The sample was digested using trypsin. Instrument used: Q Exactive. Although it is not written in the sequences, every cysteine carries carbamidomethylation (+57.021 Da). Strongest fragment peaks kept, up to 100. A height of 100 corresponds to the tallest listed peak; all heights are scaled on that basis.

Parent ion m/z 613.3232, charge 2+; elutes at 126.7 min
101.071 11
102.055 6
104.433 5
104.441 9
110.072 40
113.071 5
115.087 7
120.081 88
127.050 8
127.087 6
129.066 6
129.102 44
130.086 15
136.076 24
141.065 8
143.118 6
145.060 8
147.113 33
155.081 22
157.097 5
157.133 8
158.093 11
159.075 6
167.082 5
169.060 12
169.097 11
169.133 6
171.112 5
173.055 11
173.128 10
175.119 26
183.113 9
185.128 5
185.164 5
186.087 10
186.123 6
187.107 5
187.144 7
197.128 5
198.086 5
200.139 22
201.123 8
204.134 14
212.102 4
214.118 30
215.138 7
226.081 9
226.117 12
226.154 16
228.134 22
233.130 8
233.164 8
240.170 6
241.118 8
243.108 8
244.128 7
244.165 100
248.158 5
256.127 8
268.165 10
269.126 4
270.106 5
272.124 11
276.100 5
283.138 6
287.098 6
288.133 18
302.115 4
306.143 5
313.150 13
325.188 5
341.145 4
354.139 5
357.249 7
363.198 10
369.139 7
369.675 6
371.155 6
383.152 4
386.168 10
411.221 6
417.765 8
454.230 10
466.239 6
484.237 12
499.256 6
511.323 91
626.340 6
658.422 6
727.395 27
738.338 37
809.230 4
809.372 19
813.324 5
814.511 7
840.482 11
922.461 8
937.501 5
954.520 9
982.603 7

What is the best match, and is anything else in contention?
GDVNITDPGLPK
Estimated confidence: almost certain, 99%

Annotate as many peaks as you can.
y1 (147.11); y2 (244.17); y3 (357.25); y5 (511.32); y7 (727.40); y8 (840.48); y9 (954.52); b2 (173.06); b3 (272.12); b4 (386.17); y1-H2O (129.10); y1-NH3 (130.09); y2-H2O (226.15); y9-NH3 (937.50); b4-NH3 (369.14); a2 (145.06); a3 (244.13); internal PGL (268.17); internal DPG (270.11); internal TDPG (371.16)
Probable co-eluting peptide: GTFLAPYDTSR (2+, m/z 614.31): b2 (159.08); y1 (175.12); b3 (306.14); y3 (363.20); y6 (738.34); y7 (809.37); y8 (922.46)